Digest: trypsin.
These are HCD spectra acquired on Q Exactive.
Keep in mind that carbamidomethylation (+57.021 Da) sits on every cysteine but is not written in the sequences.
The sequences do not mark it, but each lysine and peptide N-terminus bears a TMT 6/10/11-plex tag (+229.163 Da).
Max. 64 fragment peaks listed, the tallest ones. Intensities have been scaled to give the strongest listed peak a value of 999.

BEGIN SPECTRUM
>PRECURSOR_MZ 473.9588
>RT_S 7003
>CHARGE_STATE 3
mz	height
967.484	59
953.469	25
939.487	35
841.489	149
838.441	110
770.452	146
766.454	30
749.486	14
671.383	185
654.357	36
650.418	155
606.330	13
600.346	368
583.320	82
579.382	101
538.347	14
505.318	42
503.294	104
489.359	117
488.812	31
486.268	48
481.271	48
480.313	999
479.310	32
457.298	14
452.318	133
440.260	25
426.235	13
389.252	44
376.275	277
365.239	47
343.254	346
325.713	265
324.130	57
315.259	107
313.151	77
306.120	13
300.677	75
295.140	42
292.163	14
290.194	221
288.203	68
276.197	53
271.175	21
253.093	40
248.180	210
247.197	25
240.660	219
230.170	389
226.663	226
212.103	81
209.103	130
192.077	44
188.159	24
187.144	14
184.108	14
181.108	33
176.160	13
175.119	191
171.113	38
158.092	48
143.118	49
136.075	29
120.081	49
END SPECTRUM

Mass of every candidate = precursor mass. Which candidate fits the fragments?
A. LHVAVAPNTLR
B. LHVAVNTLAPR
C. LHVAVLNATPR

A - LHVAVAPNTLR.

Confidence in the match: firm
Annotation:
mz,ion
480.313,b2
230.170,whole tag
600.346,y5
343.254,b1
325.713,b4++
290.194,b3++
240.660,b2++
175.119,y1
671.383,y6
650.418,b4
841.489,y8
770.452,y7
452.318,a2
315.259,a1
503.294,y4
579.382,b3
583.320,y5-NH3
212.103,int PN
313.151,int PNT
300.677,y5++
288.203,y2
143.118,int VA-CO
158.092,y1-NH3
486.268,y4-NH3
389.252,y3
295.140,int PNT-H2O
171.113,int VA
654.357,y6-NH3
271.175,y2-NH3
749.486,b5
292.163,y5-NH3++
184.108,int PN-CO
426.235,int PNTL